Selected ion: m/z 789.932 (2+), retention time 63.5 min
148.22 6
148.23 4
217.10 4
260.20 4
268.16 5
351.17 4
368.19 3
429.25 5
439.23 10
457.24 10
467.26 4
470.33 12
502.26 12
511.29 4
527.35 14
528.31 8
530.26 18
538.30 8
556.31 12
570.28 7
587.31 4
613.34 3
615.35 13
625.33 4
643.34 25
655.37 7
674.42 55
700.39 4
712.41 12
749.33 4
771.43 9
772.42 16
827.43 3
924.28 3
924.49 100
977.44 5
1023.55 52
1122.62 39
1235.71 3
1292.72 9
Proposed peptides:
  GASAGLVVPDVGVAGGPR [almost certain]
PTMs: none; Molecular formula: C68H115N21O22; Share of listed intensity explained: 54%; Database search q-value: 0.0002
Fragment assignments: a6 429.25, b6-H2O 439.23, b6 457.24, a7 528.31, b7-H2O 538.30, b7 556.31, y7 613.34, b8 655.37, y8 712.41, y9 827.43, y10 924.49, b12 1023.55, b13 1122.62, y13 1235.71, y14 1292.72

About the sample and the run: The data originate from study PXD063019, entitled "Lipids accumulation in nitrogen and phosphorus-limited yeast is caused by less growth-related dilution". Species in the dataset: Yarrowia lipolytica and Rhodotorula toruloides. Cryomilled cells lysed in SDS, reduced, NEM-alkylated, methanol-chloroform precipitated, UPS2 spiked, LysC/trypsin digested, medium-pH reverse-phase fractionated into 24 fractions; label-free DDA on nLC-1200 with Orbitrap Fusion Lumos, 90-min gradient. Experimental condition: strain: IFO0880; material: cells; method: label-free data-dependent acquisition, Orbitrap Fusion Lumos. Peptides were generated by digestion with trypsin. Tandem mass spectra were obtained by HCD.